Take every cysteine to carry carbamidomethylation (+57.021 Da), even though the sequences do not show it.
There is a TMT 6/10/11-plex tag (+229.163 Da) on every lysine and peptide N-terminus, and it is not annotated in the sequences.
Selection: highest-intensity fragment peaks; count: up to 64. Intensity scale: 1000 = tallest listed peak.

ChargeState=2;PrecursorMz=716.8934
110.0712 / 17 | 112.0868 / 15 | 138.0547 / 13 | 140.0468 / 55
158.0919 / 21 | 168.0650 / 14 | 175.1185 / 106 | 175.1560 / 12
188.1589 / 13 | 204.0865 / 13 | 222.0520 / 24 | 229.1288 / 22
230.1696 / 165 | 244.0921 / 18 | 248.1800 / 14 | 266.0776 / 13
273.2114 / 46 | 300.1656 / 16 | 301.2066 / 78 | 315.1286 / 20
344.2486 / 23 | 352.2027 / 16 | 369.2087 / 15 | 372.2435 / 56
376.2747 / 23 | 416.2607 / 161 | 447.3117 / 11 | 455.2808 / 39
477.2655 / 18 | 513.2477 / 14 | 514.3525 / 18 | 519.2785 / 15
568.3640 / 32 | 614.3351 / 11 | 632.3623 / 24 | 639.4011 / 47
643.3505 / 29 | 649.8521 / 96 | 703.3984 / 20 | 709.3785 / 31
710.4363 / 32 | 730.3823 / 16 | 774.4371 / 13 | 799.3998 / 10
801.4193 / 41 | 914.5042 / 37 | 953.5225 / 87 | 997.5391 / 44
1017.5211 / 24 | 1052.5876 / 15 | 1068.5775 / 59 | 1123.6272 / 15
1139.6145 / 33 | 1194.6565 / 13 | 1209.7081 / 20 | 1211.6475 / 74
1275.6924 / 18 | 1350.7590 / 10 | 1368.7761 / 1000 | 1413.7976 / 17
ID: AAM(+15.99)LAAQDVAAR 99%
Modifications: oxidation on M3 | Theoretical neutral mass: 1431.7707 Da | Mass error: +1.1 ppm | Bond coverage: 8 of 11 | Residues whose order the peaks leave open: Q7-D8, V9-A11
Labelled peaks: 175.1185 [y1], 416.2607 [y4], 730.3823 [y7], 801.4193 [y8], 914.5042 [y9], 301.2066 [b1], 372.2435 [b2], 519.2785 [b3], 632.3623 [b4], 703.3984 [b5], 774.4371 [b6], 1017.5211 [b8], 158.0919 [y1-NH3], 229.1288 [y2-NH3], 300.1656 [y3-NH3], 997.5391 [y10-CH4SO], 1068.5775 [y11-CH4SO], 455.2808 [b3-CH4SO], 568.3640 [b4-CH4SO], 639.4011 [b5-CH4SO], 710.4363 [b6-CH4SO], 953.5225 [b8-CH4SO], 1052.5876 [b9-CH4SO], 1123.6272 [b10-CH4SO], 273.2114 [a1], 344.2486 [a2], 315.1286 [AQD internal], 112.0868 [imm R-NH3], 230.1696 [intact tag]

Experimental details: Sample from Nematostella vectensis. Proteins were proteolysed with trypsin. Spectra from Q Exactive.